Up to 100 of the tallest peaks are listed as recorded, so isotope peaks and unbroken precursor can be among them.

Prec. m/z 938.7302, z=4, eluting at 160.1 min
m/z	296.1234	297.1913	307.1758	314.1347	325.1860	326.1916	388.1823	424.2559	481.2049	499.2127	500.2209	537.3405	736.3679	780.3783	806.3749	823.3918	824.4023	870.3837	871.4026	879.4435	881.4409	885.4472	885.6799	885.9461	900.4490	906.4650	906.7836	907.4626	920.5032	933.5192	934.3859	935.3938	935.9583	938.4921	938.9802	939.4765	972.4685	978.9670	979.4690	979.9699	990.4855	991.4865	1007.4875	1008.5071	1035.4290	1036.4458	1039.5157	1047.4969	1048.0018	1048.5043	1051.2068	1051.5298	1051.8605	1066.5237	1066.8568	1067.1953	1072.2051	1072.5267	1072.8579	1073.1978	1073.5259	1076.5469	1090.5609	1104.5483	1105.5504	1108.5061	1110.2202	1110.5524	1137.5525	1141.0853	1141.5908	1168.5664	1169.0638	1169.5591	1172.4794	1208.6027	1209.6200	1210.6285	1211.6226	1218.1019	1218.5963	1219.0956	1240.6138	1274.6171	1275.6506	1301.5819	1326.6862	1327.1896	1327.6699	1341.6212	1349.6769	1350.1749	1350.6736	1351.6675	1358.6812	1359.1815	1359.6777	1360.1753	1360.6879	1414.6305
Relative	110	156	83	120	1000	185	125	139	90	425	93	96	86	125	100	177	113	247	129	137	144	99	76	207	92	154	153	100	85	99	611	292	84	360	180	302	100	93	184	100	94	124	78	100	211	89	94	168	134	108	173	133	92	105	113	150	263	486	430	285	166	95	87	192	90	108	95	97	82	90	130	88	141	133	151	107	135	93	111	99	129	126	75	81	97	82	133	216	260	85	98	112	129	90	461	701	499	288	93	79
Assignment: VIPNLPSEGQPALVEIHSLETLLQHTPEQEEM[Oxidation]R as its M+1 isotope [80%]; alternatively VIPNLPSEGQ[Deamidated]PALVEIHSLETLLQHTPEQEEM[Oxidation]R [5%]
The 1 Da shift has two readings: isotope or deamidation.
Protein match: Protein transport protein Sec16A (Sec16a, E9QAT4) | Species: Mus musculus | Measured neutral mass: 3750.892 Da (M+1 peak)
Interpreted peaks for the leading candidate: 934.3859 is y7, 1035.4290 is y8, 1172.4794 is y9, 978.9670 is y16(2+), 1047.4969 is y17(2+), 736.3679 is y18(3+), 1168.5664 is y19(2+), 1218.1019 is y20(2+), 1274.6171 is y21(2+), 1358.6812 is y23(2+), 1072.2051 is y28(3+), 885.4472 is y31(4+), 424.2559 is b4, 537.3405 is b5, 1108.5061 is y9-CH4SO, 870.3837 is y14-NH3(2+), 1326.6862 is y23-CH4SO(2+), 1349.6769 is y23-H2O(2+), 296.1234 is internal PSE-H2O, 314.1347 is internal PSE, 325.1860 is internal IPN, 499.2127 is internal PSEGQ, 326.1916 is internal IPN M+1, 500.2209 is internal PSEGQ M+1, 935.3938 is y7 M+1, 979.4690 is y16(2+) M+1, 979.9699 is y16(2+) M+2, 1048.0018 is y17(2+) M+1, 1048.5043 is y17(2+) M+2, 1169.0638 is y19(2+) M+1, 1169.5591 is y19(2+) M+2, 1218.5963 is y20(2+) M+1, 1219.0956 is y20(2+) M+2, 1327.1896 is y23-CH4SO(2+) M+1, 1350.1749 is y23-H2O(2+) M+1, 1350.6736 is y23-H2O(2+) M+2, 1359.1815 is y23(2+) M+1, 1359.6777 is y23(2+) M+2, 1360.1753 is y23(2+) M+3

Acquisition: Sample origin: Mus musculus. Sample conditions: treatment: proximity labeling with Lamp1 bait. The digest was prepared with trypsin. Run on Q Exactive, fragmented with HCD.